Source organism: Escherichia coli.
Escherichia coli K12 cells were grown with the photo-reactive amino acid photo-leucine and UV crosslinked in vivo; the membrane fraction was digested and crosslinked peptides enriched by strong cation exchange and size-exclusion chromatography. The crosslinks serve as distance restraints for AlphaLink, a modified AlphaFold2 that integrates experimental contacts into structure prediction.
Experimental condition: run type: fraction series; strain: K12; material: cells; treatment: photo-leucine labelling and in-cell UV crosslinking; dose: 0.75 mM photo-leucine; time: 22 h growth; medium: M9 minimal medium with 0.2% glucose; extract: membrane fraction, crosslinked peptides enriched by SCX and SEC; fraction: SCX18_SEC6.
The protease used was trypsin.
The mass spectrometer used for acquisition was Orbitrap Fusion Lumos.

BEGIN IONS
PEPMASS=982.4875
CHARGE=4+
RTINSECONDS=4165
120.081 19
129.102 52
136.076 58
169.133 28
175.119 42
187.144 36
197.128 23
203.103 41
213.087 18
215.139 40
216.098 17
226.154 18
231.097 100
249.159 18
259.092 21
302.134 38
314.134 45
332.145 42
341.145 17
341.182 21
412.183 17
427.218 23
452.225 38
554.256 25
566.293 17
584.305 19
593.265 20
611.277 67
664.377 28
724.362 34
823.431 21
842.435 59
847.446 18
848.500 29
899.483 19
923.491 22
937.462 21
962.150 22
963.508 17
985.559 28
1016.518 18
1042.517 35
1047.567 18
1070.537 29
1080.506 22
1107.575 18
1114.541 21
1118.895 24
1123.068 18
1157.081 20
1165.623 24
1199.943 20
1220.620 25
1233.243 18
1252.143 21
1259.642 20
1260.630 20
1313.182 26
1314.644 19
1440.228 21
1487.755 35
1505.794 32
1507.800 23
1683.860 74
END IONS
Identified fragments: 136.08 (Y immonium), 175.12 (y1), 203.10 (a2), 213.09 (b2-H2O), 231.10 (b2), 314.13 (b3-H2O), 332.15 (b3), 427.22 (b4-H2O), 452.23 (y4), 664.38 (y6), 842.44 (y15^2), 848.50 (y8), 985.56 (y9), 1683.86 (y15)
Ranked matches:
  TETLEEQTLEEAIEEEKQIPVDIC[Carbamidomethyl]NHALLVGYGR | fairly confident
Mods: carbamidomethylation on C24 | Molecular formula: C169H272N44O61S | Intensity explained: 34% | Bond coverage: 8 of 33 | Neutral mass: 3925.921 Da | Stretches of unproven order: T1-E2, L4-I19, P20-N25, A27-L28, L29-V30, G31-G33